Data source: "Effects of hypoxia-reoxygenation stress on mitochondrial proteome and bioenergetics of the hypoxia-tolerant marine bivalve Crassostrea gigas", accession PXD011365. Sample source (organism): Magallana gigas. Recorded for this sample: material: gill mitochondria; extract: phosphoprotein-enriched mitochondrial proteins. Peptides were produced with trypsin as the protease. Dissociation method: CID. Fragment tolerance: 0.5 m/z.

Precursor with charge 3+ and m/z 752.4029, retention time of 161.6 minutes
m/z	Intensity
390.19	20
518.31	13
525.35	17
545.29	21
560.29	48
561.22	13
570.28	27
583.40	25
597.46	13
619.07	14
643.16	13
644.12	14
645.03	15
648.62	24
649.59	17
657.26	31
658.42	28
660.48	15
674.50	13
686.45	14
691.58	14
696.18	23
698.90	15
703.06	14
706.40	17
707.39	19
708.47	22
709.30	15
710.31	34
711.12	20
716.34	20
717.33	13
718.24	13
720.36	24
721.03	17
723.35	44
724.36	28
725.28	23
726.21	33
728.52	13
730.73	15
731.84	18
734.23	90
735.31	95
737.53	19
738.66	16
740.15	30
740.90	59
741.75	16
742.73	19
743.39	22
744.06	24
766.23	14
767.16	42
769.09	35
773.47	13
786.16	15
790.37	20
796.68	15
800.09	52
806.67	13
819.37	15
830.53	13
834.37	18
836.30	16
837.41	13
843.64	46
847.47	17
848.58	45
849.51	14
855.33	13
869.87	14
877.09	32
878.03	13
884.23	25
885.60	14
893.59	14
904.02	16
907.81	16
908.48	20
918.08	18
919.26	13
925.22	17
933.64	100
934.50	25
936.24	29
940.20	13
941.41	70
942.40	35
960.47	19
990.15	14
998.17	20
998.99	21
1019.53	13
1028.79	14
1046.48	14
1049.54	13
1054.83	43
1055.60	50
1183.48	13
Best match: QFVDGLLYLLQEIYGIENK
Probability correct: 0.99
Chemical formula: C106H163N23O31
Mass error: -0.7 ppm
Explained intensity: 23%
Bonds covered: 9 of 18
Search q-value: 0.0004
Interpreted peaks:
y3: 390.19
y5: 560.29
y6: 723.35
y7: 836.30
y16++: 941.41
b7: 773.47
b9: 1049.54
b9++: 525.35
b12++: 710.31
b13++: 767.16
b14++: 848.58
b15++: 877.09
b16++: 933.64
b17++: 998.17
y11++ or b6: 660.48
y5 isotope: 561.22